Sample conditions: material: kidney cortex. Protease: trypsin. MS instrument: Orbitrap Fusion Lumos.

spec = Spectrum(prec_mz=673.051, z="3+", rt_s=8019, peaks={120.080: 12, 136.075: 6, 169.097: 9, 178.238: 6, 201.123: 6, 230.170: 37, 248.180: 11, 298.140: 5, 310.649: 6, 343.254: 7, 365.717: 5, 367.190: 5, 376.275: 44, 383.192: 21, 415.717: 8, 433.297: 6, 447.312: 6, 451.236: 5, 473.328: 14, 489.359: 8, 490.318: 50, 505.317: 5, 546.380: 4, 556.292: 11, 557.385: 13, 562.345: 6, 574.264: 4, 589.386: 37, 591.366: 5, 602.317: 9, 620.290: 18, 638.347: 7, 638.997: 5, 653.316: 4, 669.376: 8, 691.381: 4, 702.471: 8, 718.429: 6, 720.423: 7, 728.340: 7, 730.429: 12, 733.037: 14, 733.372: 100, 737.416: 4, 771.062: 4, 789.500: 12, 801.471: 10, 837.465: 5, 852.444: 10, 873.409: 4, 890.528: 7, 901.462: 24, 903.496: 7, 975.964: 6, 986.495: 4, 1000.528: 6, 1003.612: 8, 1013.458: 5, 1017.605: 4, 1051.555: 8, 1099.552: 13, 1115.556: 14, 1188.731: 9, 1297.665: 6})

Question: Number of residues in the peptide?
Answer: Residue count: 14.

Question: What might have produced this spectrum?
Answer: (+229.16)-M(+15.99)QDLPAVDLSLVNK(+229.16) - almost certain, 99%

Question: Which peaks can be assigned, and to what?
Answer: 169.097 -> internal PA; 201.123 -> internal LS; 230.170 -> whole tag; 376.275 -> y1; 383.192 -> internal PAVD; 490.318 -> y2; 556.292 -> b3-64; 589.386 -> y3; 620.290 -> b3; 669.376 -> b4-64; 702.471 -> y4; 733.372 -> b4; 789.500 -> y5; 837.465 -> b6-64; 901.462 -> b6; 1000.528 -> b7; 1017.605 -> y7; 1051.555 -> b8-64; 1115.556 -> b8; 1297.665 -> b10-18
Probable co-eluting peptide: (+229.16)-TLLPM(+15.99)PGVM(+15.99)VGDIGK(+229.16) (3+), giving 433.297 -> y2; 546.380 -> y3; 557.385 -> b3; 718.429 -> y5; 801.471 -> b5